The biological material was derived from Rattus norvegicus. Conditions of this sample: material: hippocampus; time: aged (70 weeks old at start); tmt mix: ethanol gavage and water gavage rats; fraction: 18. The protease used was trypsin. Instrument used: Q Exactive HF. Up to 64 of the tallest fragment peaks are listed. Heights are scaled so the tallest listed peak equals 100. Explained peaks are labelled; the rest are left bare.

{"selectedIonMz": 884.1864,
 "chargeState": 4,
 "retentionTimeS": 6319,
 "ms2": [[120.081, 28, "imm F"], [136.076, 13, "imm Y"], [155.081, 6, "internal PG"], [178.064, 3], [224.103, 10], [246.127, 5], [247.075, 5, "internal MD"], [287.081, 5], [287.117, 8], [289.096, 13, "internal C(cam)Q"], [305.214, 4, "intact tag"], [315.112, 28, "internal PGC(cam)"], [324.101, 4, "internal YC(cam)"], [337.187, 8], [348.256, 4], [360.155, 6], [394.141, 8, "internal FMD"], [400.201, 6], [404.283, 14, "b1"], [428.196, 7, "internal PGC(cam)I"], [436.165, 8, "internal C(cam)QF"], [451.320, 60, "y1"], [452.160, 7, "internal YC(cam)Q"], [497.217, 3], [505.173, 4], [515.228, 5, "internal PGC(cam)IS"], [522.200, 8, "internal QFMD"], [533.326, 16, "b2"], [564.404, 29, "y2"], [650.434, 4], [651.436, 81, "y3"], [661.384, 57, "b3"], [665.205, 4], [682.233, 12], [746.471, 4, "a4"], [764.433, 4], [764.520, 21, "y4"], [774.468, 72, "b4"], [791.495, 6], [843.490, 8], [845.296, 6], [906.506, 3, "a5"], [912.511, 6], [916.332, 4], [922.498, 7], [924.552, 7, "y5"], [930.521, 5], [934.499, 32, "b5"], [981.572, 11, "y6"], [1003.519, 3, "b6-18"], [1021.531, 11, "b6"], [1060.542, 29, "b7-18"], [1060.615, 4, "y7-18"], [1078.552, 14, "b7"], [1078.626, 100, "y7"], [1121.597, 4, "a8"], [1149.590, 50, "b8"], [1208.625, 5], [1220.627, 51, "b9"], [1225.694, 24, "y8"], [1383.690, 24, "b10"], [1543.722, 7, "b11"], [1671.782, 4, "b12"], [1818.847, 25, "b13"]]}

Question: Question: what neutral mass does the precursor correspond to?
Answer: Subtract 1.00728 from the m/z and multiply the result by 4: 3532.716 Da.

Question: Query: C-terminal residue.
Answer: Lysine [K].

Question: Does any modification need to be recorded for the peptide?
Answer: Yes. Modification(s): a TMTpro tag on the N-terminus, carbamidomethylation on C5, carbamidomethylation on C11, carbamidomethylation on C21 and a TMTpro tag on K25.

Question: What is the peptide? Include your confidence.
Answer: (tmtpro)-VEQLC(cam)SGAAYC(cam)QFMDMLFPGC(cam)ISLK(tmtpro)
Assignment confidence: firm
Not ruled out: -

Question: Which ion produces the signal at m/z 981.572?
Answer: m/z 981.572 is assigned as y6, that is, the last 6 residues (GCISLK), charge 1+.

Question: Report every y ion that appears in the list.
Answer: y1, y2, y3, y4, y5, y6, y7 and y8.